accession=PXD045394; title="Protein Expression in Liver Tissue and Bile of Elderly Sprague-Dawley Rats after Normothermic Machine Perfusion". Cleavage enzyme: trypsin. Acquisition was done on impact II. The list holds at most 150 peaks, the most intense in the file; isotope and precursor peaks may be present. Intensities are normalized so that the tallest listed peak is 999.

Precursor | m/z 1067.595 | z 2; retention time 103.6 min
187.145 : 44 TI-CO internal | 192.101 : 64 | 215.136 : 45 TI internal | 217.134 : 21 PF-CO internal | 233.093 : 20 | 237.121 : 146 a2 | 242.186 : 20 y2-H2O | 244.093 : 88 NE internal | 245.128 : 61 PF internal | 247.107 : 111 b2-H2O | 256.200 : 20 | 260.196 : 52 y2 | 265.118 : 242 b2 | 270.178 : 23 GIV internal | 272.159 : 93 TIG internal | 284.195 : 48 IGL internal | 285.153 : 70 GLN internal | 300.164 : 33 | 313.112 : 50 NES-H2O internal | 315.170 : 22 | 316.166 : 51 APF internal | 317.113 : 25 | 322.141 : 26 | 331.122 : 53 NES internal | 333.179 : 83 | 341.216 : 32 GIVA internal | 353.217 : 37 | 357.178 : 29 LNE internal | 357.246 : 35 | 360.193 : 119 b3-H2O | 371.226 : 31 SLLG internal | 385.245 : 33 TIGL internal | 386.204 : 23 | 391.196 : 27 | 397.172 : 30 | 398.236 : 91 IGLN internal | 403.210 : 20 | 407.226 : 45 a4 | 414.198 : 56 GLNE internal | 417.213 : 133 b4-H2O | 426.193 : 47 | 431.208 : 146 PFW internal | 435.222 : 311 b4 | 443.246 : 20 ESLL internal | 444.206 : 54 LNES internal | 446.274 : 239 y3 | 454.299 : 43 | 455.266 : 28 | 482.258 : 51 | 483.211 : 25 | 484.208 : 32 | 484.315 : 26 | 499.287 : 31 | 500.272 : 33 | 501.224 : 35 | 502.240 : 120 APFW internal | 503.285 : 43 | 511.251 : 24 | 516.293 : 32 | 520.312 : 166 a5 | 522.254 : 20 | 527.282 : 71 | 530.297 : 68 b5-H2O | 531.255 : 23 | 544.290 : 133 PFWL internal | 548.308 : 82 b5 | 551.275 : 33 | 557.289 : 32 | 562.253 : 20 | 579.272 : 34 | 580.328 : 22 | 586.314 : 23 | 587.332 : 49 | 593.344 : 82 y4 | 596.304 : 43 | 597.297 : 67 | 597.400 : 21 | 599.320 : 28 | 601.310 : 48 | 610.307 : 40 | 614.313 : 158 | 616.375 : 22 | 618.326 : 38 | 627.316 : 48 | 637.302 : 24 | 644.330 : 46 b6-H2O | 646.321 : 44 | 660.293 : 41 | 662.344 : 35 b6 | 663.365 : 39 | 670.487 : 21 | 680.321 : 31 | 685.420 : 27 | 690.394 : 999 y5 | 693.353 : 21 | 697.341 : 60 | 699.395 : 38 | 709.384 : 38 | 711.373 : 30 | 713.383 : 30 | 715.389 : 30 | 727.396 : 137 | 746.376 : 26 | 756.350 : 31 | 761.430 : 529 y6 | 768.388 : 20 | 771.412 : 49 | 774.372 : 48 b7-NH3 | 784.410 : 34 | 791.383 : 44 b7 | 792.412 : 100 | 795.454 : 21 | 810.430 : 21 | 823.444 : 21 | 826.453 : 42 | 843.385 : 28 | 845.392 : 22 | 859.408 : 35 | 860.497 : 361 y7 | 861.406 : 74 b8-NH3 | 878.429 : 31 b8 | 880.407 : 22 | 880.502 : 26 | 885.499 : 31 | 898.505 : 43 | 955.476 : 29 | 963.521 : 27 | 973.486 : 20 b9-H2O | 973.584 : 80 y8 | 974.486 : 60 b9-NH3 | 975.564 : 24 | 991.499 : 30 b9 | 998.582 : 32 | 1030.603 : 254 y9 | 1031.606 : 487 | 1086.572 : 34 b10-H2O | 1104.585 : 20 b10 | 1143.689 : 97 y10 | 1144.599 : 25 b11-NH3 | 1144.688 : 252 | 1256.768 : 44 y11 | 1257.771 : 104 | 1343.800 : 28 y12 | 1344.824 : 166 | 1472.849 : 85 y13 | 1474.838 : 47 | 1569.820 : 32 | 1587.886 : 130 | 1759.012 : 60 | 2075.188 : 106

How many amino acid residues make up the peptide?
A total of 19 residues.

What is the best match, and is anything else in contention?
1. YTIGLNESLLGIVAPFWLK	99%

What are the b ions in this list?
b2, b4, b5, b6, b7, b8, b9 and b10.

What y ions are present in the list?
y2, y3, y4, y5, y6, y7, y8, y9, y10, y11, y12 and y13.

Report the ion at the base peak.
The peak at m/z 690.394 belongs to y5, i.e. the last 5 residues (PFWLK), charge 1+.